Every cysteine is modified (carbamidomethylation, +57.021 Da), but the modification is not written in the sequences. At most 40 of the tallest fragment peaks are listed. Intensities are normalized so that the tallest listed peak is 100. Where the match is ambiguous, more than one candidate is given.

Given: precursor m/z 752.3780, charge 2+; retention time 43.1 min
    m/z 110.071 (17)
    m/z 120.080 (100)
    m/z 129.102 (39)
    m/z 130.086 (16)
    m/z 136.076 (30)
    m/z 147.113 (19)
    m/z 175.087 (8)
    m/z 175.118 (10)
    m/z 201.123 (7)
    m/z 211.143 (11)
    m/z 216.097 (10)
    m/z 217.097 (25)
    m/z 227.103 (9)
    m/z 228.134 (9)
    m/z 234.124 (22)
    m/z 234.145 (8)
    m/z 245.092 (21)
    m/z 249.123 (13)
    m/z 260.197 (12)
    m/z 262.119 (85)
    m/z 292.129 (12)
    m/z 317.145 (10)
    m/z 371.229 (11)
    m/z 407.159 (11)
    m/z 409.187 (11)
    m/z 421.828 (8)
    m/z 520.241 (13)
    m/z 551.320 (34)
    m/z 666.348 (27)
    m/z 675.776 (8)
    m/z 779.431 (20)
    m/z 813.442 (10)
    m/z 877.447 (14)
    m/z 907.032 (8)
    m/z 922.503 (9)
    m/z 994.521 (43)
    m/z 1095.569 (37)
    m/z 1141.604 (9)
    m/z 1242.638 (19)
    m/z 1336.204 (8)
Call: FNFTSQIDYQIK (prob. 0.99)
Chemical formula: C70H102N16O21 | Calculated monoisotopic mass: 1502.7405 Da | Error: +0.6 ppm | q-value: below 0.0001 | Residues the ladder does not order: F1-N2, S5-Q6, Y9-Q10
Peak identities: immonium F (120.080), y1-H2O (129.102), y1-NH3 (130.086), immonium Y (136.076), y1 (147.113), int(SQ) (216.097), a2 (234.124), b2-NH3 (245.092), int(FT) (249.123), y2 (260.197), b2 (262.119), int(YQ) (292.129), int(TSQ) (317.145), y3-NH3 (371.229), int(DYQ) (407.159), b3 (409.187), int(QIDY) (520.241), y4 (551.320), y5 (666.348), y6 (779.431), y8 (994.521), y9 (1095.569), y10 (1242.638)

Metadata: Species sampled: Prevotella intermedia ATCC 25611 = DSM 20706. Sample details: strain: ATCC 25611; medium: brain-heart infusion and tryptic soy broth with hemin, vitamin K and cysteine; time: 24 h growth. Proteins were proteolysed with trypsin. Data acquired on Orbitrap Fusion Lumos.